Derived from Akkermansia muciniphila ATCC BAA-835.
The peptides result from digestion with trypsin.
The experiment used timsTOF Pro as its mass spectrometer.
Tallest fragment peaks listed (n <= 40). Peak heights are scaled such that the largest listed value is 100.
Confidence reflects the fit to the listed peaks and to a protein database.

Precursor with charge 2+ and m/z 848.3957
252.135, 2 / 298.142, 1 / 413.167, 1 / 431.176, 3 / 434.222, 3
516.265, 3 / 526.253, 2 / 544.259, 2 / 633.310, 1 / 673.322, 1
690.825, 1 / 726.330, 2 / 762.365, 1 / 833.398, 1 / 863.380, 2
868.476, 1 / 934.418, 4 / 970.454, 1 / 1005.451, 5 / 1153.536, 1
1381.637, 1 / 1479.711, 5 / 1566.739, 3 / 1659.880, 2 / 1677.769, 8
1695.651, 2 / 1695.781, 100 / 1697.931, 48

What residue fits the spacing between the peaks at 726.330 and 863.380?
The distance between the peaks is 137.050, which fits the residue mass of histidine (H), 137.059.

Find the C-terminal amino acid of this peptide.
That is lysine (K).

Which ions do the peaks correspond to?
434.222	y4
726.330	y6
863.380	y7
934.418	y8
1005.451	y9
633.310	y11++
690.825	y12++
1479.711	y13
1566.739	y14
431.176	b4
544.259	b5
762.365	b7
833.398	b8
970.454	b9
298.142	b3-H2O
413.167	b4-H2O
526.253	b5-H2O
673.322	b6-H2O
516.265	a5
1695.781	precursor

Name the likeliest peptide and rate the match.
ESVDLFAAHYETGEK (99%)

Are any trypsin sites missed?
No.

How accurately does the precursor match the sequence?
Against the calculated m/z of 848.3967, the error is -1.1 ppm.

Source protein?
oligopeptidase A (Amuc_2167, B2UPU6), residues 532 to 546.

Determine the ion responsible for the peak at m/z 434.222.
Ion y4 is the peak at m/z 434.222: the last 4 residues (TGEK), charge 1+.